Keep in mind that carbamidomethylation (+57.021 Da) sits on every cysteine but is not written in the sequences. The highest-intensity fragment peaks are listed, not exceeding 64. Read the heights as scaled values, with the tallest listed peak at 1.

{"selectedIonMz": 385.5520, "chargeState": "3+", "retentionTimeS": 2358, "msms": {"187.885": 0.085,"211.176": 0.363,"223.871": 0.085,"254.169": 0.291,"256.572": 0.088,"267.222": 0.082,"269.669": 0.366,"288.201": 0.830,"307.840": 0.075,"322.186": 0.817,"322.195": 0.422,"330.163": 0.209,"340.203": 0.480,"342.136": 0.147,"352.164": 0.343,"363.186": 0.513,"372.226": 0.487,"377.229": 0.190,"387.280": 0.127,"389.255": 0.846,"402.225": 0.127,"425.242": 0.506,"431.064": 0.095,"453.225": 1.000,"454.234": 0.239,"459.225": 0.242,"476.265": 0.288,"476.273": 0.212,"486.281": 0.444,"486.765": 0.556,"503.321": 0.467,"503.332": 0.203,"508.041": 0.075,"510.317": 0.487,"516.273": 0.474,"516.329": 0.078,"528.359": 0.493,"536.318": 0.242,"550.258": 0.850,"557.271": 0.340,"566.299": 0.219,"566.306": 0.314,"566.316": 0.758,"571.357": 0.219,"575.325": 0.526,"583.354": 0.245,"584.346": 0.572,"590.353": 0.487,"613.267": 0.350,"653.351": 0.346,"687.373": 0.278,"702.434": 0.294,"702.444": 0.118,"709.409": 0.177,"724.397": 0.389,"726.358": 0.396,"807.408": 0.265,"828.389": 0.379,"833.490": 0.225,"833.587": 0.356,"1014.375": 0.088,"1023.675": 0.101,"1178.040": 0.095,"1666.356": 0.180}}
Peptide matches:
#1 LAHMLLIDTK	0.80
Observed mass: 1153.634 Da
Assignments:
322.186,b3
340.203,b6++
363.186,y3
453.225,b4
476.273,y4
566.316,b5
702.444,y6
833.490,y7

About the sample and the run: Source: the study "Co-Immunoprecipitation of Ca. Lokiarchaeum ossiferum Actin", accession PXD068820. Organism: Candidatus Lokiarchaeum ossiferum. Experimental condition: material: formaldehyde-crosslinked cell lysate; treatment: anti-Lokiactin antibody pull-down; extract: immunoprecipitation, on-bead digest. Proteins were subjected to digestion with trypsin. The peptides were measured on timsTOF HT.